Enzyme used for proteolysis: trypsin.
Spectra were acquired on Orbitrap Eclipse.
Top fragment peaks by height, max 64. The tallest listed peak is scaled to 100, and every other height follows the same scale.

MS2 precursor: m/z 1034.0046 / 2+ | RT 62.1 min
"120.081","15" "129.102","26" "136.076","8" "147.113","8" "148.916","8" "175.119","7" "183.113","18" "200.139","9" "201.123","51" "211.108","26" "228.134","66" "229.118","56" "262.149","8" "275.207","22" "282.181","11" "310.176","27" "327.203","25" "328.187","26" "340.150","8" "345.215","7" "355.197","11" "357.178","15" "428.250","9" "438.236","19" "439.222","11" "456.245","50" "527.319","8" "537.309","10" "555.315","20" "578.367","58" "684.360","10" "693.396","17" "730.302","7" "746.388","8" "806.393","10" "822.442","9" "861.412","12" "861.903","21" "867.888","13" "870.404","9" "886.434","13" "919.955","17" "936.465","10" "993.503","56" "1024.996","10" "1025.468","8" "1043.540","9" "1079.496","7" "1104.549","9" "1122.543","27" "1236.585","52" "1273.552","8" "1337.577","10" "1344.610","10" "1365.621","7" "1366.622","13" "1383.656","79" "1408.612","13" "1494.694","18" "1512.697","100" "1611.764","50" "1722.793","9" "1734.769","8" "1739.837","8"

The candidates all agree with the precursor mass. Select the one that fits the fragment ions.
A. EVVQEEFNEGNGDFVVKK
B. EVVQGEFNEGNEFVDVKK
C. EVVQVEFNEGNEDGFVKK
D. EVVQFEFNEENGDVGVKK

EVVQVEFNEGNEDGFVKK, listed as C.

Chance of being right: 99%
Peak assignments: y13 1512.697, y12 1383.656, internal-VQ 228.134, y5 578.367, b2 229.118, y9 993.503, y11 1236.585, a2 201.123, b4 456.245, y14 1611.764, y10 1122.543, b3-H2O 310.176, b3 328.187, b2-H2O 211.108, y1-H2O 129.102, internal-VVQ 327.203, y2 275.207, y15-NH3²⁺ 861.903, b5 555.315, b4-H2O 438.236, y13-H2O 1494.694, y16²⁺ 919.955, y6 693.396, internal-QVE 357.178, immonium F 120.081, y12-NH3 1366.622, y15-H2O²⁺ 861.412, b4-NH3 439.222, b5-H2O 537.309, precursor-H2O²⁺ 1024.996, b6 684.360, y14²⁺ 806.393, y7 822.442, y10-H2O 1104.549, internal-VQ-CO 200.139, a4 428.250, y15-NH3 1722.793, y1 147.113, a5 527.319, y15 1739.837